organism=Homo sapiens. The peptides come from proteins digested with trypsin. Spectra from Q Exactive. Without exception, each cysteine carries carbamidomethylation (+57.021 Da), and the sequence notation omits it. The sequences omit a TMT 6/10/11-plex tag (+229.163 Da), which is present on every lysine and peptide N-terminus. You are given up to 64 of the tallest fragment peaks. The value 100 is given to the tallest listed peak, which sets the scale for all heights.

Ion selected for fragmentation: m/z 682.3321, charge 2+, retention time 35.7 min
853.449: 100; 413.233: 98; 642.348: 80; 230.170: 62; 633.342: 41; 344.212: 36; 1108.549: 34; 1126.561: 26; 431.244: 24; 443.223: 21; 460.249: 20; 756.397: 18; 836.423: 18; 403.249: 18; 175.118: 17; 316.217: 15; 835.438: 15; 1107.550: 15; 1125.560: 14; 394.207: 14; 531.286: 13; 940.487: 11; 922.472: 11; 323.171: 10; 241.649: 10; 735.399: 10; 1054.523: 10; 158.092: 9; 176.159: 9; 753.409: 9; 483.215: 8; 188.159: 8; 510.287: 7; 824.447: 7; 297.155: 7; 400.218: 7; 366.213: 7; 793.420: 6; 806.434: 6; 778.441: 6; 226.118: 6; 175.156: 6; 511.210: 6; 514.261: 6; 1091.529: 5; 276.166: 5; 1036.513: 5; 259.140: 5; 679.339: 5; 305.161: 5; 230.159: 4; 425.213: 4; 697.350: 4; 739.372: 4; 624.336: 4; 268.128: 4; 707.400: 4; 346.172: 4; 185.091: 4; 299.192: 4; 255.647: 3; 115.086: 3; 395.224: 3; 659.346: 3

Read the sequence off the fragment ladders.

Precursor m/z 682.3321 at 2+ works out to 1362.650 Da neutral mass.

y ladder, starting at 19.018 for water plus a proton, read from the C-terminus:
y1 175.118: +156.100 = R
y2 276.166: +101.048 = T
y4 460.249: +184.083 = possibly P + S (order not shown)
y5 531.286: +71.037 = A
y6 659.346: +128.060 = Q
y7 756.397: +97.051 = P
y8 853.449: +97.052 = P
From the last y ion to the intact peptide (MH+): 510.21 = a gap that this step does not resolve

For the b series, read from the N-terminus and start from a proton (1.007):
b1 344.212: +343.205 = N with the terminal +229.16
b2 511.210: +166.998 = S(+79.97)

Sequence with mass gaps: NS[+79.9663]PPQA[184.083 Da]TR.

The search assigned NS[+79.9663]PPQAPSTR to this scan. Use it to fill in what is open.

184.083: PS, 184.085 by calculation
Calculated mass 1362.650 Da; observed 1362.650 Da.

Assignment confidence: very high
Annotation: y_1-NH3 (158.092), y_1 (175.118), int PS (185.091), int PQ (226.118), whole tag (230.170), y_2-NH3 (259.140), y_2 (276.166), int PQA (297.155), a_1 (316.217), int PPQ (323.171), b_1 (344.212), y_3-NH3 (346.172), int PPQA (394.207), b_2-H3PO4 (413.233), y_4-NH3 (443.223), y_4 (460.249), a_2 (483.215), b_3-H3PO4 (510.287), b_2 (511.210), y_5-NH3 (514.261), y_5 (531.286), p-H3PO4++ (633.342), y_6 (659.346), b_5-H3PO4 (735.399), y_7-NH3 (739.372), y_7 (756.397), b_6-H3PO4 (806.434), y_8-H2O (835.438), y_8-NH3 (836.423), y_8 (853.449), y_9-H3PO4 (922.472)